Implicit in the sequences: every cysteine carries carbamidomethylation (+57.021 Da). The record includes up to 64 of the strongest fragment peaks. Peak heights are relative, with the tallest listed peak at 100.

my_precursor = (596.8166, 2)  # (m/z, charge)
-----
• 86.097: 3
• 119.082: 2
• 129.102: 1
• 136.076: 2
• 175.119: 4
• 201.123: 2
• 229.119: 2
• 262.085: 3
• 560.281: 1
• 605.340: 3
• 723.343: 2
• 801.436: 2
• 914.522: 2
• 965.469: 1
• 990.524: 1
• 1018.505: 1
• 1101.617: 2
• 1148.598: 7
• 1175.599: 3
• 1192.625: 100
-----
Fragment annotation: y1 = 175.12, y5 = 605.34, b2 = 262.09, b9 = 1018.51, y7-17 = 801.44, y8-17 = 914.52, a9 = 990.52, p = 1192.63, immonium L/I = 86.10
Candidate: TCLGRPSVFR
Estimated probability: 85%
Modifications: only the fixed ones
Calculated mass: 1191.6183 Da
Matched intensity: 84%
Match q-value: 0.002
Precursor neutral mass: 1191.619 Da
Cleavage: one end was not made by the enzyme
Residues the ladder does not order: T1-C2, L3-R5, P6-F9

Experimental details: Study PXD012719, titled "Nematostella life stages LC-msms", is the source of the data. The material is from Nematostella vectensis. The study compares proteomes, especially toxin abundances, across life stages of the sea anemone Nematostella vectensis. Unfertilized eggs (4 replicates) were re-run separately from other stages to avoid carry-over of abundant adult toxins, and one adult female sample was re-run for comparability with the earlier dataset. Protease used: trypsin. Spectra from Q Exactive. Fragment peaks have been charge-reduced to 1+ wherever their charge could be determined.